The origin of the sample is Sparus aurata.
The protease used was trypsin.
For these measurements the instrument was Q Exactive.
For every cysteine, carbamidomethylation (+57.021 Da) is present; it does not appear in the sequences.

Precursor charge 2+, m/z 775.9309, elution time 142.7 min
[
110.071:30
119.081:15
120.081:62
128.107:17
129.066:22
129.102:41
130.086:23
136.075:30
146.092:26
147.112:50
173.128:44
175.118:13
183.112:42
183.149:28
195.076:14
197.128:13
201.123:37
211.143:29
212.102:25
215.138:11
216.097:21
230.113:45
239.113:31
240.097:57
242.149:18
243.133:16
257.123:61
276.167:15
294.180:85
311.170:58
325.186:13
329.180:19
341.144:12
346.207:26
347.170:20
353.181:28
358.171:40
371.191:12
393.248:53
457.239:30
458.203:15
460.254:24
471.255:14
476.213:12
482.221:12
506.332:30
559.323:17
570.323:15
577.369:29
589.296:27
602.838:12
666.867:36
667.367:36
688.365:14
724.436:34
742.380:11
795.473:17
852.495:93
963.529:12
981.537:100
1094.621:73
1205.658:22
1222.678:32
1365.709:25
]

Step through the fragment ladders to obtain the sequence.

Precursor neutral mass is 1549.847 Da (m/z 775.9309, charge state 2+).

Reading the y ions from the C-terminus, with water plus a proton (19.018) as the start:
y1 147.112: +128.094 = K
y2 294.180: +147.068 = F
y3 393.248: +99.068 = V
y4 506.332: +113.084 = L/I
y5 577.369: +71.037 = A
y6 724.436: +147.067 = F
y7 795.473: +71.037 = A
y8 852.495: +57.022 = G
y9 981.537: +129.042 = E
y10 1094.621: +113.084 = L/I
y11 1222.678: +128.057 = Q
From the last y ion up to MH+: 328.18 = a gap of unknown composition

b series | from N-terminus | start H+ (1.007):
b2 201.123: +200.116 = a mass that would fit L/I + S, or T + V
b3 329.180: +128.057 = Q
b4 457.239: +128.059 = Q
b5 570.323: +113.084 = L/I

What the steps support is <gap 200.116>QQLEGAFALVFK; they leave the rest open. Mass does not tell L from I, so L stands for either.

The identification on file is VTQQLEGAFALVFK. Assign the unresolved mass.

- VT: calculated 200.116, observed 200.116
Peptide mass: 1549.850 Da (calculated).

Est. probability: 0.99
Assignments: 981.54 y9; 852.50 y8; 294.18 y2; 1094.62 y10; 120.08 Imm-F; 257.12 int. QQ; 311.17 b3-H2O; 393.25 y3; 147.11 y1; 230.11 int. TQ; 173.13 a2; 183.11 b2-H2O; 129.10 y1-H2O; 358.17 int. TQQ; 201.12 b2; 667.37 y12-H2O^2 M+1; 666.87 y12-H2O^2; 724.44 y6; 1222.68 y11; 506.33 y4; 457.24 b4; 577.37 y5; 353.18 int. QLE-H2O; 212.10 int. TQ-H2O; 130.09 y1-NH3; 129.07 int. GA; 1205.66 y11-NH3; 347.17 int. GAFA; 329.18 b3; 242.15 int. QL; 795.47 y7; 243.13 int. LE; 276.17 y2-H2O; 570.32 b5; 471.26 int. TQQL; 371.19 int. QLE; 963.53 y9-H2O; 602.84 y11-H2O^2; 215.14 int. LE-CO